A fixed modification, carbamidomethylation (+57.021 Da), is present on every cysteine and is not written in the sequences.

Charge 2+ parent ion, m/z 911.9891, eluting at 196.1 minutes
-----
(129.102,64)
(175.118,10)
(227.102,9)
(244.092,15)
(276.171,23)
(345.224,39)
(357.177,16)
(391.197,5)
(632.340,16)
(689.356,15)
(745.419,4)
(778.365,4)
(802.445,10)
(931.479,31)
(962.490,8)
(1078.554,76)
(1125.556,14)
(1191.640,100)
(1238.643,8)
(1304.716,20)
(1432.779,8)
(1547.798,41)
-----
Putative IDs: {"FKDQILFEITQDGLR": "firm"}
Share of listed intensity explained: 80%
Stretches of unproven order: F1-K2, T10-D12, G13-L14
What each peak is:
175.118	y1
345.224	y3
689.356	y6
802.445	y7
931.479	y8
1078.554	y9
1191.640	y10
1304.716	y11
1432.779	y12
1547.798	y13
276.171	b2
391.197	b3
632.340	b5
745.419	b6
244.092	int(DQ)
357.177	int(DQI)

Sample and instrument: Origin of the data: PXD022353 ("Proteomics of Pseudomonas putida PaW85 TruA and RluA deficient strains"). Taxonomy: Pseudomonas putida KT2440. Sample details: strain: PaW85 (KT2440 isogenic); material: whole cells; genotype: wild type; medium: M9 glucose + casamino acids; time: mid-log phase. The digest was prepared with trypsin. Spectra from LTQ Orbitrap XL.